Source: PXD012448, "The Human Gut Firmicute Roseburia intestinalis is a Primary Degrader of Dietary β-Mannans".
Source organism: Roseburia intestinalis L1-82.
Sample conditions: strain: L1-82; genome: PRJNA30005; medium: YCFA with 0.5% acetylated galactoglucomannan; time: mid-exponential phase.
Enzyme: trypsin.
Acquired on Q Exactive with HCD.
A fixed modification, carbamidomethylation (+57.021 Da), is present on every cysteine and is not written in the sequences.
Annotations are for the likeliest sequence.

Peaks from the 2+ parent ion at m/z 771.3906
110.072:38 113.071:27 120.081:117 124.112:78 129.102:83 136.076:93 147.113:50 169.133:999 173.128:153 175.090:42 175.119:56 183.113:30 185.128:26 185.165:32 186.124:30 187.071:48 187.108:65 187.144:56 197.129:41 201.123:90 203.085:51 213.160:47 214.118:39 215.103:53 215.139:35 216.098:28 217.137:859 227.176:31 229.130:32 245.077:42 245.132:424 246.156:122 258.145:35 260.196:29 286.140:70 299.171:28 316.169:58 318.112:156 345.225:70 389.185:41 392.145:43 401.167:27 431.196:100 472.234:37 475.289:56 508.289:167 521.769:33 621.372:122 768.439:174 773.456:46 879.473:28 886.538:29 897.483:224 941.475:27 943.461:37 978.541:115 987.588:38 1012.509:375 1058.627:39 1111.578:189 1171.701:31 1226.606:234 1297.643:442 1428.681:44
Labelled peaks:
246.156: y2
345.225: y3
508.289: y4
621.372: y5
768.439: y6
897.483: y7
1012.509: y8
1111.578: y9
1226.606: y10
1297.643: y11
1428.681: y12
245.132: b2
316.169: b3
431.196: b4
229.130: y2-NH3
879.473: y7-H2O
217.137: a2
175.090: internal MA-CO
187.071: internal AD
187.108: internal DV-CO
203.085: internal MA
215.103: internal DV
245.077: internal DE
286.140: internal ADV
318.112: internal MAD
392.145: internal DEF
401.167: internal ADVD
120.081: imm F
136.076: imm Y
Top hit: LMADVDEFLYVRA
P(correct): 99%
Mods: none
Formula: C70H108N16O21S
Theoretical neutral mass: 1540.7596 Da
Error: +4.6 ppm
Share of listed intensity explained: 63%
Bond coverage: 11 of 12
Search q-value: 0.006
Source protein: SH3 domain protein (sleB_3, C7G5R8)
Taxon: Roseburia intestinalis
Observed mass: 1540.767 Da